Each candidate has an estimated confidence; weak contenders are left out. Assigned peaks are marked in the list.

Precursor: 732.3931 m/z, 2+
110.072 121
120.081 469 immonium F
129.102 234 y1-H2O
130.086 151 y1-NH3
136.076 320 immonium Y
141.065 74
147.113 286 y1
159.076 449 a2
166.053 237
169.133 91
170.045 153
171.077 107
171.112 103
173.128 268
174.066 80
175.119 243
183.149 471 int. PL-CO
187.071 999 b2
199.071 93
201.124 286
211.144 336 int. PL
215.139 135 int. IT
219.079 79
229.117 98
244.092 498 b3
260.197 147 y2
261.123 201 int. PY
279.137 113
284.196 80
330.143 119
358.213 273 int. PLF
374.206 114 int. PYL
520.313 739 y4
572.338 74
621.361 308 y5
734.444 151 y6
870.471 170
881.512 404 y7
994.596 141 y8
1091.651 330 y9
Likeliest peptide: DAGEPLFITPYLK [99%]
PTMs: none | Elemental formula: C70H106N14O20 | Calculated mass: 1462.7708 Da | Error: +0.6 ppm | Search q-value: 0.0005 | Precursor neutral mass: 1462.772 Da

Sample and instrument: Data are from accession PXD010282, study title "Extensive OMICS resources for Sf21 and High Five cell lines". The study's record names Spodoptera frugiperda and Trichoplusia ni. Proteolytic enzyme: trypsin. Processing: isotope clusters collapsed and converted to charge 1; other peaks left as measured.